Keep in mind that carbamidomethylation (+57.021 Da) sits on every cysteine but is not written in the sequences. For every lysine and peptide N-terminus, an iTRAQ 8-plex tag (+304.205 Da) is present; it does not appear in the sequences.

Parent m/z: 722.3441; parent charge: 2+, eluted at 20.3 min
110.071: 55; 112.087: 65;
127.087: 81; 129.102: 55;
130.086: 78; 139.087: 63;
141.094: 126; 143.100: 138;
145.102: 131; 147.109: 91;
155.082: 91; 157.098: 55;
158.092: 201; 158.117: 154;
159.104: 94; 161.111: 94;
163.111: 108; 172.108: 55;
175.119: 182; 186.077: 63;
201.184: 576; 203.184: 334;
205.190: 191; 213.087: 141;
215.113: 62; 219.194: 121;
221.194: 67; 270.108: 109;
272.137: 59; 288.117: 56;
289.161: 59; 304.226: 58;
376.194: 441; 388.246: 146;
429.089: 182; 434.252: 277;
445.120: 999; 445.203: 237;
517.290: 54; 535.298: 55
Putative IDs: {"M[Oxidation]AEFGPDSGGR": 0.90}
Mods: oxidation on M1; Formula: C53[13C]7H94N17[15N]O21S; Calculated mass: 1442.6767 Da; Intensity explained: 17%; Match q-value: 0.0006; Measured neutral mass: 1442.674 Da; Order not shown by the fragments: M1-D7
Fragment assignments:
112.087: immonium R-17
158.092: y1-17
175.119: y1
215.113: y2-17
272.137: y3-17
289.161: y3
376.194: y4

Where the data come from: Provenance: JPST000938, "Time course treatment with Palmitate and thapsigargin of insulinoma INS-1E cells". The biological source of the sample is Rattus rattus. Experimental condition: material: INS-1E insulinoma cells; strain: INS-1E. Enzyme: trypsin. These are HCD spectra acquired on LTQ Orbitrap Velos.